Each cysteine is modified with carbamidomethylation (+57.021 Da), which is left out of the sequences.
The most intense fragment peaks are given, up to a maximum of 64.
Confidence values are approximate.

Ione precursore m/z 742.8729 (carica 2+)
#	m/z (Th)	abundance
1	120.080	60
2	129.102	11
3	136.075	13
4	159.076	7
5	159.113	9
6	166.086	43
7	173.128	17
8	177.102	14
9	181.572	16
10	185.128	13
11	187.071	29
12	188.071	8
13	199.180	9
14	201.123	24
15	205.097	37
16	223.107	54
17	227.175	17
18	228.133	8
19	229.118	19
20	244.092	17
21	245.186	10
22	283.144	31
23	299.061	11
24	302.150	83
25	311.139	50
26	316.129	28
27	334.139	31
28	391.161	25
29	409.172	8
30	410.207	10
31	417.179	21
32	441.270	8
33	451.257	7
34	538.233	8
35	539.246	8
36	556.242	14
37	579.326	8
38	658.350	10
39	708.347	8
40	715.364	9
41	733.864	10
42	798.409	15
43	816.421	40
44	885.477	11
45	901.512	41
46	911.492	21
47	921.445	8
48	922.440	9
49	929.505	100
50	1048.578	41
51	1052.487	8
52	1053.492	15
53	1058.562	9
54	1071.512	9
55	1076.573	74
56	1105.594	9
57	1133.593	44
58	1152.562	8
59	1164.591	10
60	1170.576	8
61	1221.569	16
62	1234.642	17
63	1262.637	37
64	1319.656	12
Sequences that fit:
#1 ESIRTAGTLFGEGF | very strong
Mods: none; Molecular formula: C66H101N17O22; Calculated mass: 1483.7307 Da; Mass error: +0.4 ppm; Intensity explained: 61%; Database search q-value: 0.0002; Measured neutral mass: 1483.731 Da
Ion assignments: y1 166.086 | y2 223.107 | y4 409.172 | y5 556.242 | b6 658.350 | b8 816.421 | b9 929.505 | b10 1076.573 | b11 1133.593 | b12 1262.637 | b13 1319.656 | y2-H2O 205.097 | y3-H2O 334.139 | y4-H2O 391.161 | y5-H2O 538.233 | b8-H2O 798.409 | b9-H2O 911.492 | b10-H2O 1058.562 | a9 901.512 | a10 1048.578 | a11 1105.594 | a12 1234.642 | precursor-H2O(2+) 733.864 | int. GT 159.076 | int. SI-CO 173.128 | int. GE 187.071 | int. SI 201.123 | int. GEG 244.092 | imm F 120.080

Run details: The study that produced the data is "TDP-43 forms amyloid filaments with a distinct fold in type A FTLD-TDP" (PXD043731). Species sampled: Homo sapiens. The proteins underwent chymotrypsin digestion. MS2 spectra: HCD, acquired on Orbitrap Eclipse.